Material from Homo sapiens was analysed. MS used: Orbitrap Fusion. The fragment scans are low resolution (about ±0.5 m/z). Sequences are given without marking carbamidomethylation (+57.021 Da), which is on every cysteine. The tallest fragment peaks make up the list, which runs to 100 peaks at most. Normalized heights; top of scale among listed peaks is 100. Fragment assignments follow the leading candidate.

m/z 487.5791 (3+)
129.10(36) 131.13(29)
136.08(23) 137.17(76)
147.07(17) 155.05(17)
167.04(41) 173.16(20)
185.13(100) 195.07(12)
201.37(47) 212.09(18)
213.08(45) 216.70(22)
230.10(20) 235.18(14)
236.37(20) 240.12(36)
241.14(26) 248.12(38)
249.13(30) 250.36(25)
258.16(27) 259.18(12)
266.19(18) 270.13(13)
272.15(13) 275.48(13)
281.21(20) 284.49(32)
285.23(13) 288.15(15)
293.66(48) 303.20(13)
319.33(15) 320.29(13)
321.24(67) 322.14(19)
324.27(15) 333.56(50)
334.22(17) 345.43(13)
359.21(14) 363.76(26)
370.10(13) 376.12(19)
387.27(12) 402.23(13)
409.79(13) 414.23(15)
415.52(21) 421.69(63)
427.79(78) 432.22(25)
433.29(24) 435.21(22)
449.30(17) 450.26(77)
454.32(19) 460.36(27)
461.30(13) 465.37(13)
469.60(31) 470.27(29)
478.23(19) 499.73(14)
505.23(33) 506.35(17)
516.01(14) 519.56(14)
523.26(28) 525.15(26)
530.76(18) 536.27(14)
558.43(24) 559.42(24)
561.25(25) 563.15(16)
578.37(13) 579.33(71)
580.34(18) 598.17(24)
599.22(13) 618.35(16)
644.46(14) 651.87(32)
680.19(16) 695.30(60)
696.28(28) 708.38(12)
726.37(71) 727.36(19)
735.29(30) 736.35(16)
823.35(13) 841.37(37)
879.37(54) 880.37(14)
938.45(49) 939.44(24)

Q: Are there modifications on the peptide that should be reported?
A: Yes, it is modified: a heavy SILAC label on K1, a heavy SILAC label on K10 and a heavy SILAC label on R11.

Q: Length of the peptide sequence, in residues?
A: 11 residues.

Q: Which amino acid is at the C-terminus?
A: R (arginine).

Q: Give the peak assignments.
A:
y1	185.13
b2-H2O	248.12
b2	266.19
y2-H2O	303.20
y2	321.24
y5 2+	363.76
y6 2+	421.69
y3-H2O	432.22
y3	450.26
y7 2+	469.60
b4-H2O	505.23
b4	523.26
y4-H2O	561.25
y4	579.33
y4 isotope	580.34
y9 2+	598.17
y5	726.37
y5 isotope	727.36
b6	735.29
b6 isotope	736.35
y6	841.37
y7	938.45
y7 isotope	939.44

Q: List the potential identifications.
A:
  K(+8)EQEPDFEEK(+8)R(+10) - 0.99